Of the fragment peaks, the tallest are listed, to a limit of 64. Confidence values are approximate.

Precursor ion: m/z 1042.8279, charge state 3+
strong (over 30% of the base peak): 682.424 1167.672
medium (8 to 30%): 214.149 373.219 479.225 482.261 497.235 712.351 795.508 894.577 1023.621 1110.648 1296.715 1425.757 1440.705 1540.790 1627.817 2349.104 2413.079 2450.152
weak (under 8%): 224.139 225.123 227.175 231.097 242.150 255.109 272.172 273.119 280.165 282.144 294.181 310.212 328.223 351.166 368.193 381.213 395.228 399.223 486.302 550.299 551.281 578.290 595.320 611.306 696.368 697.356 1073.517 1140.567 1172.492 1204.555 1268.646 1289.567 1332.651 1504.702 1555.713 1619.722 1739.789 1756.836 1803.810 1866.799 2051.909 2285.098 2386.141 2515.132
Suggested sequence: QIGNTVTPTVTFTM[+15.9949]DGDKMTM[+15.9949]LTESTFK
ID confidence: fairly confident
Alternatives: none in contention
Modifications: oxidation on M14 and oxidation on M21 | Matched intensity: 26% | Taxon: Schistosoma mansoni | Precursor neutral mass: 3125.462 Da
Assignments: 497.24 b5-NH3; 482.26 y4; 2349.10 y21-CH4SO; 1440.71 y13-CH4SO; 2450.15 y22-CH4SO; 712.35 y6; 2413.08 y21; 1504.70 y13; 1332.65 y11; 242.15 b2; 294.18 y2; 1073.52 y9; 611.31 y5; 696.37 b7-H2O; 1803.81 y16-CH4SO; 1268.65 y11-CH4SO; 1140.57 y10-CH4SO; 225.12 b2-NH3; 1204.56 y10; 697.36 b7-NH3; 595.32 b6-H2O; 395.23 y3; 224.14 b2-H2O; 1619.72 y14; 282.14 b3-NH3

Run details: The sample under study is from Schistosoma mansoni. Conditions of this sample: material: esophageal fragment; time: adult, 45 days after mouse infection. Peptides were produced with trypsin as the protease.